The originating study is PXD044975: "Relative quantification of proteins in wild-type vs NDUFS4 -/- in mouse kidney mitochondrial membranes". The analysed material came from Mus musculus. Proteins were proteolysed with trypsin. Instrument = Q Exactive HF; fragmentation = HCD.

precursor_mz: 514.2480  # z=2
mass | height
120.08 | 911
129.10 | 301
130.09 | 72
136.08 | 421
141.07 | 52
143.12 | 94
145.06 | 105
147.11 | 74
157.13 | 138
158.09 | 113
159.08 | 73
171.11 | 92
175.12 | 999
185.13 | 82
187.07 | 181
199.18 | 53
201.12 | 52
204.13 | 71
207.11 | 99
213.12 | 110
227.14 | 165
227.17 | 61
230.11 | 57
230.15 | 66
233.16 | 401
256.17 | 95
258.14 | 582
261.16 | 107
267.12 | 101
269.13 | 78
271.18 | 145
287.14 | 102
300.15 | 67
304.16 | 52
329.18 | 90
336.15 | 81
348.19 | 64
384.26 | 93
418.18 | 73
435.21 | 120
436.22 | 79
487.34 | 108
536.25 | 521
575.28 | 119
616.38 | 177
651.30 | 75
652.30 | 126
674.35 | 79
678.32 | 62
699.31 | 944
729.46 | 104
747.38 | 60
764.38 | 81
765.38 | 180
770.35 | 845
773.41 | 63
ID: SGLAYTMER - high
PTMs: none | Monoisotopic mass: 1026.4804 Da | Mass error: +1.0 ppm | Measured neutral mass: 1026.481 Da | Peptide ends: one end was not made by the enzyme | Order not shown by the fragments: S1-G2, T6-M7
What each peak is:
175.12 → y1+
304.16 → y2+
536.25 → y4+
699.31 → y5+
770.35 → y6+
145.06 → b2+
258.14 → b3+
329.18 → b4+
158.09 → y1-NH3+
287.14 → y2-NH3+
418.18 → y3-NH3+
575.28 → b6-H2O+
230.15 → a3+
143.12 → internal GL-CO
157.13 → internal LA-CO
171.11 → internal GL
185.13 → internal LA
336.15 → internal AYT
136.08 → imm. Y